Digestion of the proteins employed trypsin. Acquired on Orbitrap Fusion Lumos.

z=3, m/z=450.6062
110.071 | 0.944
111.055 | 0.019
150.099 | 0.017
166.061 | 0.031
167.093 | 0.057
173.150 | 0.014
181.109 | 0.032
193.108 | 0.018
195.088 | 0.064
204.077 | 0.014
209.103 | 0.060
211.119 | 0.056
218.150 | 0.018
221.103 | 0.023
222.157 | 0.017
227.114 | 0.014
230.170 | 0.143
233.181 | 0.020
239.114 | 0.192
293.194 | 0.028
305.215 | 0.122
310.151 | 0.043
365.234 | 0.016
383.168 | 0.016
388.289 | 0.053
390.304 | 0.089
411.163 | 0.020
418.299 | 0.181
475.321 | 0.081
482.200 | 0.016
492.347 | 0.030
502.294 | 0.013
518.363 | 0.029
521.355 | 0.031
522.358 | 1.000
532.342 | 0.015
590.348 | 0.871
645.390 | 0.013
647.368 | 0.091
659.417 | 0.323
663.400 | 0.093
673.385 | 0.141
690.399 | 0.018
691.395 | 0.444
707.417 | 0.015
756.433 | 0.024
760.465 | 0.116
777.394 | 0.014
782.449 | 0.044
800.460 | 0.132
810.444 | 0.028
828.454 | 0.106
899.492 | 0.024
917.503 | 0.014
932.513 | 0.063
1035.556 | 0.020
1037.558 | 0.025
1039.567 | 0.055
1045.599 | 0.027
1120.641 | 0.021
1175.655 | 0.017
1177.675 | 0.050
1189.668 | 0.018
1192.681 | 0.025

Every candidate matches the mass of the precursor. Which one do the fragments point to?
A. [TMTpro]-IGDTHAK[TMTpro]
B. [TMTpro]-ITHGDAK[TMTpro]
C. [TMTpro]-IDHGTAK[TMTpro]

A fits best. Matched b and y ions by option: 10 for A, 5 for B and 5 for C.

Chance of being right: 99%
Interpreted peaks: imm. H = 110.071, HA-CO internal = 181.109, HA internal = 209.103, TH-CO internal = 211.119, TH-H2O internal = 221.103, TH internal = 239.114, tag ion = 305.215, THA internal = 310.151, a1 = 390.304, GDTH internal = 411.163, b1 = 418.299, b2 = 475.321, y2 = 522.358, b3 = 590.348, y3 = 659.417, a4 = 663.400, b4-H2O = 673.385, b4 = 691.395, y4 = 760.465, a5 = 800.460, b5-H2O = 810.444, b5 = 828.454, b6 = 899.492, y6 = 932.513